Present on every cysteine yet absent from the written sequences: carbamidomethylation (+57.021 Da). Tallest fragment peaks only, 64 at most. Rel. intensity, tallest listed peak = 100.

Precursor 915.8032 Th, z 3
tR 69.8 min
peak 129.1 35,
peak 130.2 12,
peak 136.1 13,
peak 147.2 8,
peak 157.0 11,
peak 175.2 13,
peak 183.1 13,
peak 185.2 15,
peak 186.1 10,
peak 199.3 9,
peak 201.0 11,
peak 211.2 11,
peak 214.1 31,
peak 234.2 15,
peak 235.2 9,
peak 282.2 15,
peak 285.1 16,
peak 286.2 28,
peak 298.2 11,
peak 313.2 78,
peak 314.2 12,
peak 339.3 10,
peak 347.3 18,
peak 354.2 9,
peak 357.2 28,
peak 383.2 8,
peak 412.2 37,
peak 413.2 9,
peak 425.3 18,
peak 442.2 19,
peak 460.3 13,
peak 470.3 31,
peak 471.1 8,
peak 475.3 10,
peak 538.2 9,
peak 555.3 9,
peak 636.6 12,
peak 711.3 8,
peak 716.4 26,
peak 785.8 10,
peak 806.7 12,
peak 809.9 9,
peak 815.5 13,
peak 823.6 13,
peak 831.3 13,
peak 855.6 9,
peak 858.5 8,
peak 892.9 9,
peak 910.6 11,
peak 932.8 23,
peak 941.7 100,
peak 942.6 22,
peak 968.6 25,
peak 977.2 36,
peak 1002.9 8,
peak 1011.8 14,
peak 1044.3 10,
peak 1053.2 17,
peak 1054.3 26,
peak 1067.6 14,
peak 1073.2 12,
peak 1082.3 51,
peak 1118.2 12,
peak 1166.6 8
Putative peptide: LGDLALPIAPGTGSGTGAEVHDLQHYR (near certain)
Elemental formula: C120H189N35O39
Calculated monoisotopic mass: 2744.3882 Da
Share of listed intensity explained: 32%
Bonds covered: 11 of 26
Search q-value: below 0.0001
Labelled peaks:
Y immonium 136.1
y1 175.2
b3 286.2
b5 470.3
b5 13C 471.1
y3 475.3
y5 716.4
y17++ 892.9
y18++ 941.7
y7 968.6
y19++ 977.2
y8 1067.6
y21++ 1082.3

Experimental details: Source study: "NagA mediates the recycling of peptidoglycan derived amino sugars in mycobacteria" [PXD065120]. Organism of origin: Mycolicibacterium smegmatis. Recorded for this sample: material: whole cells; medium: Middlebrook 7H9; time: mid-exponential phase (OD600 0.8); genotype: wild type. The proteins had been digested by trypsin. MS instrument: Orbitrap Fusion. The fragment scans are low resolution (about ±0.5 m/z).